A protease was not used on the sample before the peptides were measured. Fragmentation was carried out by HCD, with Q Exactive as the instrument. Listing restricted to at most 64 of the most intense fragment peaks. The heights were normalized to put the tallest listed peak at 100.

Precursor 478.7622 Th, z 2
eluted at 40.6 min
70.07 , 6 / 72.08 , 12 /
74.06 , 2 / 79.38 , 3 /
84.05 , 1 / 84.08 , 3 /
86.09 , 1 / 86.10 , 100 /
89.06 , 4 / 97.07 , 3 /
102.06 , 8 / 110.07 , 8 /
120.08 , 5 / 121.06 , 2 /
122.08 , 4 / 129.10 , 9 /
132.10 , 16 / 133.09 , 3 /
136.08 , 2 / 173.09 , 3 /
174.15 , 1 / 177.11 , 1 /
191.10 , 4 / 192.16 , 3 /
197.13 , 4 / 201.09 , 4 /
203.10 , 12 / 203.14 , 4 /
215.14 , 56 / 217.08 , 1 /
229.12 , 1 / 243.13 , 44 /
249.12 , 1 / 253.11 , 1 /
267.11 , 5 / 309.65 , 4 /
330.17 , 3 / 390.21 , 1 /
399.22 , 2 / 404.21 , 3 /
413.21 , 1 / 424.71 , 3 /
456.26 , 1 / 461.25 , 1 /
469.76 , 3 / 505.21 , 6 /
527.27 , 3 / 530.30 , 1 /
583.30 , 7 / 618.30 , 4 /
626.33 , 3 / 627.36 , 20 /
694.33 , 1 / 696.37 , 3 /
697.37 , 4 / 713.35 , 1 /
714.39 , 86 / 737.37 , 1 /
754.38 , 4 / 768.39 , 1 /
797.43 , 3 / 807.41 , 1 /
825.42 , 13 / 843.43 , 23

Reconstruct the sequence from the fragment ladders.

Taking the precursor at m/z 478.7622 with its charge of 2+, we get a neutral mass of 955.510 Da.

The y series is read from the C-terminus and starts from water plus a proton (19.018):
y1 132.10: +113.08 = L/I
y2 203.14: +71.04 = A
y? 530.30: +327.16 = a gap that this step does not resolve
y? 627.36: +97.06 = P
y? 714.39: +87.03 = S
y? 843.43: +129.04 = E
Taking the last y ion from MH+ leaves 113.09 = L/I

b series, N-terminal residue first, counted from a proton (1.007):
b2 243.13: +242.12 = a gap that fits E + L/I, or K + N (order open)
b3 330.17: +87.04 = S
b? 754.38: +424.21 = a gap that this step does not resolve
b? 825.42: +71.04 = A
Difference between MH+ less water and the last b ion: 113.09 = L/I

Reading, N- to C-terminus: LESP<gap 327.16>AL (unresolved stretches are given as masses). Each L may be isoleucine.

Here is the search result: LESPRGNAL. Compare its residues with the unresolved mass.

RGN accounts for the 327.16 gap (calc. 327.166).
Calculated mass 955.509 Da; observed 955.510 Da.

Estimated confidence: very strong, 99%
Labelled peaks:
132.10 y1
203.14 y2
530.30 y5
627.36 y6
714.39 y7
843.43 y8
243.13 b2
330.17 b3
754.38 b7
825.42 b8
413.21 b8++
696.37 y7-H2O
697.37 y7-NH3
807.41 b8-H2O
404.21 b8-H2O++
215.14 a2
797.43 a8
469.76 p-H2O++
217.08 int. ES
70.07 imm. P
84.05 imm. E-H2O
86.10 imm. L/I
102.06 imm. E